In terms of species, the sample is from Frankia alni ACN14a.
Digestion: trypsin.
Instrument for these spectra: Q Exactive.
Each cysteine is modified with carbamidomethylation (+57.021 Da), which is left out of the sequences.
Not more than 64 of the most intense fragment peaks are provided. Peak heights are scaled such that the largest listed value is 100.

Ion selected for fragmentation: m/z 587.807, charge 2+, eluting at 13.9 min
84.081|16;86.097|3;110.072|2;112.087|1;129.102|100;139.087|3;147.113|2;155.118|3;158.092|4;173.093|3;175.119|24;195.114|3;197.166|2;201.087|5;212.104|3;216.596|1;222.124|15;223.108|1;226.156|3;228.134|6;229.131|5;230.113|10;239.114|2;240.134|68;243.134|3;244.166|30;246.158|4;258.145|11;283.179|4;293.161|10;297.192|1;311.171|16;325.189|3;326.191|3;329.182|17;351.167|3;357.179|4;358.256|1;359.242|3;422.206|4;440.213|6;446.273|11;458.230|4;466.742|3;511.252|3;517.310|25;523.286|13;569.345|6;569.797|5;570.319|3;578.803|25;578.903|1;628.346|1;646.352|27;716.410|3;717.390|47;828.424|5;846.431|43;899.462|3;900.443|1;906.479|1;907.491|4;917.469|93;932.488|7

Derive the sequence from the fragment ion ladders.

Since the precursor at m/z 587.807 has charge 2+, its neutral mass is 1173.599 Da.

Stepping through the y ions from the C-terminus, beginning from water plus a proton (19.018):
y1 175.119: +156.101 = R
y2 246.158: +71.039 = A
y3 359.242: +113.084 = L/I
y4 446.273: +87.031 = S
y5 517.310: +71.037 = A
y6 646.352: +129.042 = E
y7 717.390: +71.038 = A
y8 846.431: +129.041 = E
y9 917.469: +71.038 = A
From the last y ion to the intact peptide (MH+): 257.14 = a gap that may be E + K, or R + T (this step gives no order)

b series | from N-terminus | start H+ (1.007):
b2 258.145: +257.138 = a gap that may be E + K, or R + T (this step gives no order)
b3 329.182: +71.037 = A
b4 458.230: +129.048 = E

Combined: <257.138>AEAEASLAR. These steps give only the mass of each gap. L = Leu or Ile.

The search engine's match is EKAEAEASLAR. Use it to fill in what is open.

- EK: calculated 257.138, observed 257.138
Total: 1173.599 Da calculated, 1173.599 Da from the precursor.

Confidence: very strong
Ion assignments:
ion	m/z
y9	917.469
b2-H2O	240.134
y7	717.390
y8	846.431
y6	646.352
y5	517.310
precursor-H2O++	578.803
y1	175.119
b3	329.182
b3-H2O	311.171
imm K-NH3	84.081
y10++	523.286
y4	446.273
b2	258.145
b4-H2O	440.213
y2-NH3	229.131
int. AE	201.087
y8-H2O	828.424
y2	246.158
b4	458.230
y1-NH3	158.092
b5-H2O	511.252
y3	359.242
y9-H2O	899.462
imm L/I	86.097
int. AE-CO	173.093
y6-H2O	628.346
imm R-NH3	112.087
y9-NH3	900.443